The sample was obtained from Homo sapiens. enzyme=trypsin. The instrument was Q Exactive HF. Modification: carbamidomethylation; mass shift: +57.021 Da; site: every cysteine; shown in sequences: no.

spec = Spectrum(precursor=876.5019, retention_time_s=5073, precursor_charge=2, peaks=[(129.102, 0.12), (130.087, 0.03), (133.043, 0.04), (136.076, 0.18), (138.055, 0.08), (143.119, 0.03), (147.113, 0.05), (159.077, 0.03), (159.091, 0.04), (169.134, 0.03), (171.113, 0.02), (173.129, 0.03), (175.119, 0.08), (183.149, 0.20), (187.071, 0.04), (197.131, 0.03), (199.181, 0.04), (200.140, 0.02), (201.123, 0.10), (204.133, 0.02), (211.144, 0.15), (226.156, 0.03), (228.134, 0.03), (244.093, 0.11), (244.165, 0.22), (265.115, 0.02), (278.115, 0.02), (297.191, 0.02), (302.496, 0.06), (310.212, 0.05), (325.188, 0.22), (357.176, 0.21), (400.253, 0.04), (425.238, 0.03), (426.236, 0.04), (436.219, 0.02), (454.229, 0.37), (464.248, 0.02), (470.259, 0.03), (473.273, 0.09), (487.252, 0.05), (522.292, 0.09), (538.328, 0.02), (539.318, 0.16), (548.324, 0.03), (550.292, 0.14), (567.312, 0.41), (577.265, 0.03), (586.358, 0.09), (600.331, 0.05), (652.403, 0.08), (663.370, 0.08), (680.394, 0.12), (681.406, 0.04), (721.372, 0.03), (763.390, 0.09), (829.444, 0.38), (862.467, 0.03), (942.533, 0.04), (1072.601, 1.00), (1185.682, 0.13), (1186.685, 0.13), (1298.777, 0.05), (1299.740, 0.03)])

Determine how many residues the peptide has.
It contains 15 residues.

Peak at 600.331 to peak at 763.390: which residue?
It works out to 163.059, which fits tyrosine (Y) (residue mass 163.063).

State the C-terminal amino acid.
Lysine, symbol K.

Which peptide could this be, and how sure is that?
PLNELIPLVYIQDPK
Certainty: confident, 99%

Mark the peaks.
y1 +K 147.113
y2 +P 244.165
y4 +QD 487.252
y5 +I 600.331
y6 +Y 763.390
y7 +V 862.467
y9 +PL 1072.601
y10 +I 1185.682
y11 +L 1298.777
b2 +PL 211.144
b3 +N 325.188
b4 +E 454.229
b5 +L 567.312
b6 +I 680.394
y1-H2O 129.102
y1-NH3 130.087
y2-H2O 226.156
b4-H2O 436.219
b5-NH3 550.292
b6-NH3 663.370
a2 183.149
a3 297.191
a4 426.236
a5 539.318
a6 652.403
internal-LN-CO 200.140
internal-LN 228.134
internal-NE 244.093
internal-PLV 310.212
internal-LNE 357.176
internal-LNEL 470.259
internal-PLVY 473.273
internal-PLVYI 586.358
immonium Y 136.076
y10 13C 1186.685

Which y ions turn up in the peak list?
y1, y2, y4, y5, y6, y7, y9, y10 and y11.

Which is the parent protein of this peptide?
Alpha-2-macroglobulin (A2M, P01023), residues 157 to 171.

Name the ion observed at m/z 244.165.
The ion y2 gives the peak at m/z 244.165; it corresponds to the last 2 residues (PK), charge 1+.